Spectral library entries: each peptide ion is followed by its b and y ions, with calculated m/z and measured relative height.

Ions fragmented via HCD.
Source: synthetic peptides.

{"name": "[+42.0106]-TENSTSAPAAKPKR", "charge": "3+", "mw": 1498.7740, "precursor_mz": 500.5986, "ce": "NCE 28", "peaks": {"175.119": [12, "y1"],"273.108": [3, "b2"],"300.203": [2, "y5^2"],"384.248": [97, "y7^2"],"387.151": [10, "b3"],"400.267": [25, "y3"],"419.767": [43, "y8^2"],"463.283": [98, "y9^2"],"474.183": [12, "b4"],"513.806": [96, "y10^2"],"528.362": [7, "y4"],"557.322": [100, "y11^2"],"599.399": [11, "y5"],"614.344": [81, "y12^2"],"678.865": [34, "y13^2"],"767.489": [66, "y7"],"838.526": [7, "y8"],"925.558": [10, "y9"],"1026.605": [2, "y10"]}}

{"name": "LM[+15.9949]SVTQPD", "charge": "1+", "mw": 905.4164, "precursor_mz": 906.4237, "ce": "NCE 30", "peaks": {"134.045": [24, "y1"],"231.098": [97, "y2"],"261.127": [100, "b2"],"348.159": [71, "b3"],"447.227": [55, "b4"],"548.275": [22, "b5"],"559.272": [34, "y5"],"676.333": [68, "b6"]}}

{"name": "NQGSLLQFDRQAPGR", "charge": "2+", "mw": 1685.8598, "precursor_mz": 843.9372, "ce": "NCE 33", "peaks": {"175.119": [33, "y1"],"243.109": [33, "b2"],"329.193": [50, "y3"],"400.230": [33, "y4"],"528.289": [33, "y5"],"684.390": [100, "y6"],"722.886": [17, "y13^2"],"1003.484": [17, "b9"],"1358.681": [33, "b12"]}}

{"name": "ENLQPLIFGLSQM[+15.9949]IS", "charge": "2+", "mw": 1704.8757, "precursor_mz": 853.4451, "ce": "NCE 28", "peaks": {"219.134": [19, "y2"],"244.093": [66, "b2"],"357.177": [56, "b3"],"366.169": [35, "y3"],"485.235": [63, "b4"],"494.228": [12, "y4"],"581.260": [18, "y5"],"694.344": [7, "y6"],"695.372": [23, "b6"],"751.365": [28, "y7"],"808.456": [66, "b7"],"898.434": [100, "y8"],"955.525": [20, "b8"],"1011.518": [12, "y9"],"1012.546": [14, "b9"],"1125.630": [24, "b10"],"1221.655": [64, "y11"],"1487.756": [7, "b13"]}}

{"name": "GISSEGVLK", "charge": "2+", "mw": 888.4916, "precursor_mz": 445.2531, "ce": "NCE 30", "peaks": {"147.113": [8, "y1"],"171.113": [23, "b2"],"258.145": [4, "b3"],"260.197": [16, "y2"],"345.177": [2, "b4"],"359.265": [2, "y3"],"416.287": [12, "y4"],"545.329": [10, "y5"],"632.361": [16, "y6"],"719.393": [100, "y7"]}}

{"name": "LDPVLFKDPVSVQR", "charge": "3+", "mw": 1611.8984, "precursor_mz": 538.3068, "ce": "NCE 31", "peaks": {"175.119": [8, "y1"],"229.118": [33, "b2"],"245.143": [2, "y4^2"],"303.178": [9, "y2"],"326.171": [3, "b3"],"343.203": [33, "y6^2"],"400.717": [3, "y7^2"],"402.246": [10, "y3"],"425.239": [7, "b4"],"464.764": [28, "y8^2"],"489.278": [100, "y4"],"538.298": [36, "y9^2"],"588.346": [10, "y5"],"594.840": [87, "y10^2"],"644.375": [33, "y11^2"],"685.392": [72, "b6"],"692.901": [68, "y12^2"],"750.414": [9, "y13^2"],"800.426": [29, "y7"],"928.514": [14, "b8"],"1075.589": [10, "y9"],"1188.674": [4, "y10"]}}

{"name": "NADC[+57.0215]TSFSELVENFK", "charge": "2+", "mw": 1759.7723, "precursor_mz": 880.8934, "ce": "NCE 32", "peaks": {"147.113": [21, "y1"],"186.087": [100, "b2"],"294.181": [29, "y2"],"301.114": [37, "b3"],"408.224": [59, "y3"],"461.145": [10, "b4"],"537.267": [73, "y4"],"636.335": [47, "y5"],"749.419": [49, "y6"],"878.462": [33, "y7"],"965.494": [63, "y8"],"1112.562": [47, "y9"],"1199.594": [59, "y10"],"1300.642": [45, "y11"],"1460.673": [13, "y12"],"1575.700": [15, "y13"]}}

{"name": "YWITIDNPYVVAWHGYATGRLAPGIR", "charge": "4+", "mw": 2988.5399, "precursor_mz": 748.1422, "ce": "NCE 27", "peaks": {"175.119": [3, "y1"],"350.150": [100, "b2"],"442.277": [1, "y4"],"463.234": [11, "b3"],"542.627": [1, "y15^3"],"564.282": [6, "b4"],"575.650": [2, "y16^3"],"587.838": [1, "y11^2"],"608.672": [1, "y17^3"],"616.349": [11, "y12^2"],"663.027": [2, "y18^3"],"677.366": [1, "b5"],"684.878": [15, "y13^2"],"695.378": [29, "y19^3"],"733.392": [16, "y20^3"],"771.734": [25, "y21^3"],"777.918": [18, "y14^2"],"809.429": [17, "y22^3"],"813.437": [33, "y15^2"],"843.112": [35, "y23^3"],"862.971": [42, "y16^2"],"880.806": [24, "y24^3"],"906.436": [2, "b7"],"912.505": [18, "y17^2"],"994.037": [11, "y18^2"],"1042.563": [40, "y19^2"],"1099.584": [8, "y20^2"],"1157.098": [14, "y21^2"],"1213.640": [3, "y22^2"],"1264.164": [1, "y23^2"]}}